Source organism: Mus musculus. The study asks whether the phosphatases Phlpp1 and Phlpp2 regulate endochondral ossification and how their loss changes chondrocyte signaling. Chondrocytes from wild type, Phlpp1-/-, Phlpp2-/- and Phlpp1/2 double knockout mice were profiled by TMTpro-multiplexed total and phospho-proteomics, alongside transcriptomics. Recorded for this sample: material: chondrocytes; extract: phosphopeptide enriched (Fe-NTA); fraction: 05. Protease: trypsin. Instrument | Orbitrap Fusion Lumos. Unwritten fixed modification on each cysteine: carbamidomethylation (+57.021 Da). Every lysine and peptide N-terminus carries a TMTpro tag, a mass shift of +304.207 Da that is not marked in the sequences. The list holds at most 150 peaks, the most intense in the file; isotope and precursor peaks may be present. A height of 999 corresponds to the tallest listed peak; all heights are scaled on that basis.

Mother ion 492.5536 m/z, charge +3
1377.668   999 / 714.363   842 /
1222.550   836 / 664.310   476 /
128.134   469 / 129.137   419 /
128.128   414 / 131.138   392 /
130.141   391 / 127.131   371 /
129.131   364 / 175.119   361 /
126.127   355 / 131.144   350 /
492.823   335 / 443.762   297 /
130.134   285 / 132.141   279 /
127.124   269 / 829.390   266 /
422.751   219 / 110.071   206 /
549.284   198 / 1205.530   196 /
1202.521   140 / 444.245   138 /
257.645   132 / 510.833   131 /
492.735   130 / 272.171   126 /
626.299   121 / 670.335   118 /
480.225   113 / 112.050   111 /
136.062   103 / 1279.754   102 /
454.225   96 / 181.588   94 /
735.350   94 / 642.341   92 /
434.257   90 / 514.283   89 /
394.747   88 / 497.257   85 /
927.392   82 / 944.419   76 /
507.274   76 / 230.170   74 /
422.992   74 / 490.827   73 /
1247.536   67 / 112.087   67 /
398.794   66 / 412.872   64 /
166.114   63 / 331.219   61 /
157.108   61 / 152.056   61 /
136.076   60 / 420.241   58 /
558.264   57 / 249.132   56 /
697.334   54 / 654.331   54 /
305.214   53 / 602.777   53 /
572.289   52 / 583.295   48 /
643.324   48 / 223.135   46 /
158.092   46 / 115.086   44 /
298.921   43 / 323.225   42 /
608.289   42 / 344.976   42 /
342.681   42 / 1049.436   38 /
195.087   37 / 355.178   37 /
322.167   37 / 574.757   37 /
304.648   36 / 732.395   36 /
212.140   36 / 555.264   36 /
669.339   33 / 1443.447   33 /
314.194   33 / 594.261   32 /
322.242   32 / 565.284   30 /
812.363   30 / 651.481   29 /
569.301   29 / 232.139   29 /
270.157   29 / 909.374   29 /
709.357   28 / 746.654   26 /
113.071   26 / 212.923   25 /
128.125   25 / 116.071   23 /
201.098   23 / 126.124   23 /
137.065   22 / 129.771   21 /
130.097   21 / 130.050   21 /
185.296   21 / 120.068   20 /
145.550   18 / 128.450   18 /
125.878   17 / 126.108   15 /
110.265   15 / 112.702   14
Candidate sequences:
- EDDAES[Phospho]GGRR | 99%
Modified residues: phosphorylation on S6; Formula: C48[13C]7H92N17[15N]2O26P; Calculated mass: 1474.6374 Da; Mass error: +1.1 ppm; Explained intensity: 51%; Bond coverage: 7 of 9; Species: Mus musculus; Observed mass: 1474.639 Da; Residues the ladder does not order: E5-S6
Peak annotations: 112.09 -> imm(R-NH3), 126.12 -> tag reporter, 126.13 -> tag reporter, 127.12 -> tag reporter, 127.13 -> tag reporter, 128.13 -> tag reporter, 128.13 -> tag reporter, 128.13 -> tag reporter, 129.13 -> tag reporter, 129.14 -> tag reporter, 130.13 -> tag reporter, 130.14 -> tag reporter, 131.14 -> tag reporter, 131.14 -> tag reporter, 132.14 -> tag reporter, 157.11 -> y1-H2O+, 158.09 -> y1-NH3+, 166.11 -> y2++, 175.12 -> y1+, 223.14 -> y4++, 257.65 -> y5-H3PO4++, 305.21 -> intact tag, 314.19 -> y2-NH3+, 322.17 -> y6-H3PO4++, 331.22 -> y2+, 434.26 -> b1+, 514.28 -> y5-H3PO4+, 549.28 -> b2+, 643.32 -> y6-H3PO4+, 664.31 -> b3+, 714.36 -> y7-H3PO4+, 735.35 -> b4+, 829.39 -> y8-H3PO4+, 944.42 -> y9-H3PO4+